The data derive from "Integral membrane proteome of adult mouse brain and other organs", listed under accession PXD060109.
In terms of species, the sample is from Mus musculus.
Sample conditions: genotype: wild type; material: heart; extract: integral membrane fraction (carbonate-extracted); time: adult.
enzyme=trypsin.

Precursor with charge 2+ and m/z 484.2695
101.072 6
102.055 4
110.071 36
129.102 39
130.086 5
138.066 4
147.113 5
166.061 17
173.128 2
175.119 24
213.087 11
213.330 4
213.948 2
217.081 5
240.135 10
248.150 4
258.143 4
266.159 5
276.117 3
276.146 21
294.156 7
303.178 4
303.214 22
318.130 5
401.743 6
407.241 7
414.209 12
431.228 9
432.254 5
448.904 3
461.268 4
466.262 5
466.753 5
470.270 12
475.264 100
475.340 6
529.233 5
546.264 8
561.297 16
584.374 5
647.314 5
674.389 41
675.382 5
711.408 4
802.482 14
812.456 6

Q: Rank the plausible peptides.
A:
1) (fo)-HKLEEKR (prob. 90%)

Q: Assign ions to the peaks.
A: 102.055 -> immonium E, 110.071 -> immonium H, 138.066 -> a_1, 166.061 -> b_1, 175.119 -> y_1, 240.135 -> internal EK-H2O, 258.143 -> internal EK, 266.159 -> a_2, 276.146 -> b_2-H2O, 294.156 -> b_2, 303.214 -> y_2, 401.743 -> y_6++, 407.241 -> b_3, 432.254 -> y_3, 475.264 -> precursor-H2O++, 561.297 -> y_4, 647.314 -> b_5-H2O, 674.389 -> y_5, 802.482 -> y_6

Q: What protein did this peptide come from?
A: MICOS complex subunit Mic60 (Immt, Q8CAQ8), residues 436 to 442.

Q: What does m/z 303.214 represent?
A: That's y_2 at m/z 303.214, in other words the last 2 residues (KR), charge 1+.

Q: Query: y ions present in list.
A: y1, y2, y3, y4, y5 and y6.

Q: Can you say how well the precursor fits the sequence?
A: The expected m/z is 484.2696, making the error -0.2 ppm.